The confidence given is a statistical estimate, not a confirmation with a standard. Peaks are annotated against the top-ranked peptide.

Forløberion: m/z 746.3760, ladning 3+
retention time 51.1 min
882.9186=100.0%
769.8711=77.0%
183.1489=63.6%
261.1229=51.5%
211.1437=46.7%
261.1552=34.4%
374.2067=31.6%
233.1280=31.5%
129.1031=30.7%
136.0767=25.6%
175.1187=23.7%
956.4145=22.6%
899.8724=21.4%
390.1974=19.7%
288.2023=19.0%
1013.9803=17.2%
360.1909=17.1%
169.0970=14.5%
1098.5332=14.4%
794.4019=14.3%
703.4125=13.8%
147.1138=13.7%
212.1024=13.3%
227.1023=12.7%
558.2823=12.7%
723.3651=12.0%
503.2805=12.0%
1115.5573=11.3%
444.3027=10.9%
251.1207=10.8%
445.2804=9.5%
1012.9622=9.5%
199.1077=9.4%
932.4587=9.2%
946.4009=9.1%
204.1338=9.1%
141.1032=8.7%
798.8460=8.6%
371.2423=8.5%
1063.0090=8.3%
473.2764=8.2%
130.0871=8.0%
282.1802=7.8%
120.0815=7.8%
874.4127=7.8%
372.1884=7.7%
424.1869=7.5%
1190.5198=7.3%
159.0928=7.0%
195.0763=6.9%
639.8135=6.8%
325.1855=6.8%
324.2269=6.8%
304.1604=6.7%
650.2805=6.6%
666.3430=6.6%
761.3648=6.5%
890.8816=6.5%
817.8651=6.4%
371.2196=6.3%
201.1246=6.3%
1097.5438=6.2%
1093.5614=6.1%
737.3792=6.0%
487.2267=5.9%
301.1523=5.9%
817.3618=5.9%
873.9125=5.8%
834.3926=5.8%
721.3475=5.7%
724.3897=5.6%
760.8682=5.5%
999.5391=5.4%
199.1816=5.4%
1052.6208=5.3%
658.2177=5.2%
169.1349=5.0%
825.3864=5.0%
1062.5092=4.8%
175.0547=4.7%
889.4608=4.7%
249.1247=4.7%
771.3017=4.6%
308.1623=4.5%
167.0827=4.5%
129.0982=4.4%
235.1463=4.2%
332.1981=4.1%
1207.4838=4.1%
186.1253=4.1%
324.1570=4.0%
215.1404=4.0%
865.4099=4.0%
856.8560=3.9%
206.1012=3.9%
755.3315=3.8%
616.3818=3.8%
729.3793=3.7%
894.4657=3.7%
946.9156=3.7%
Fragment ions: imm Y at 136.0767, imm W at 159.0928, y1 at 175.1187, a2 at 183.1489, int. PE-CO at 199.1077, b2 at 211.1437, int. PE at 227.1023, int. PY-CO at 233.1280, int. PY at 261.1229, y2 at 288.2023, int. PEP at 324.1570, int. PYV at 360.1909, b3 at 374.2067, int. PYY at 424.1869, y3 at 444.3027, a4 at 445.2804, b4 at 473.2764, y9^2 at 558.2823, y10^2 at 639.8135, int. PEPYY at 650.2805, y11^2 at 721.3475, y12-H2O^2 at 760.8682, y12-NH3^2 at 761.3648, y12^2 at 769.8711, y13-H2O^2 at 825.3864, y13^2 at 834.3926, y14-H2O^2 at 873.9125, y14-NH3^2 at 874.4127, y14^2 at 882.9186, y7 at 889.4608, y15^2 at 932.4587, y16^2 at 1013.9803, y17^2 at 1062.5092, y17^2+i at 1063.0090, y9-H2O at 1097.5438, y9-NH3 at 1098.5332, y9 at 1115.5573
Best match: LPYVPEPYYPESGWDRLR
Assignment confidence: 99%
PTMs: none; Monoisotopic mass: 2236.0953 Da; Measured neutral mass: 2236.106 Da; Residues whose order the peaks leave open: P10-E11, S12-D15

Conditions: The sample is from Homo sapiens. Conditions of this sample: clinical group: histologically normal; time: fetal; material: testis; extract: basic reversed-phase peptide fractionation; method: basic reversed-phase fractionation, LTQ Orbitrap Elite; fraction: 27. Digestion protease: trypsin. The experiment used HCD for fragmentation.